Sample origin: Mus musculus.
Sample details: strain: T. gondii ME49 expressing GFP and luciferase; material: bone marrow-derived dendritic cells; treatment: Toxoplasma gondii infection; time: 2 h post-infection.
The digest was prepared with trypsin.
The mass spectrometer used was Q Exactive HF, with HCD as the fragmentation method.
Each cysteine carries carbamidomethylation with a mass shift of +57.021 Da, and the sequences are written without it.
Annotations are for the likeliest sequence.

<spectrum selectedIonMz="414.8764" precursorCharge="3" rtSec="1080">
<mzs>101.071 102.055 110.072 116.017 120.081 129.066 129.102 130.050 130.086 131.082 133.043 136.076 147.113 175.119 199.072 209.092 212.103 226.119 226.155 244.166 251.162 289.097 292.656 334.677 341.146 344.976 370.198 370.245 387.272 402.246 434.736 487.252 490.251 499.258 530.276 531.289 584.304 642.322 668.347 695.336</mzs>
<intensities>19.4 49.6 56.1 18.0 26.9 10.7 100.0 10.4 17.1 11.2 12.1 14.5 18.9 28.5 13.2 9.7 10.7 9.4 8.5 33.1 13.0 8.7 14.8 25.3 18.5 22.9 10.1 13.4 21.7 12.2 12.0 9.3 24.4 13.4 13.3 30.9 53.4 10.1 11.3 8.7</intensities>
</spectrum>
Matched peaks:
- y1 +K, 147.113
- y2 +P, 244.166
- y4 +NE, 487.252
- y5 +P, 584.304
- y5++, 292.656
- b4, 370.245
- b5 +C, 530.276
- y1-H2O, 129.102
- y1-NH3, 130.086
- y2-H2O, 226.155
- y6-H2O, 695.336
- internal-GAC, 289.097
- internal-EPN, 341.146
- imm(E), 102.055
- imm(C(cam)), 133.043
Interpretation: KIGACEPNEPK [99%]
Formula: C52H87N15O18S
Calculated monoisotopic mass: 1241.6074 Da
Explained intensity: 46%
Species: Mus musculus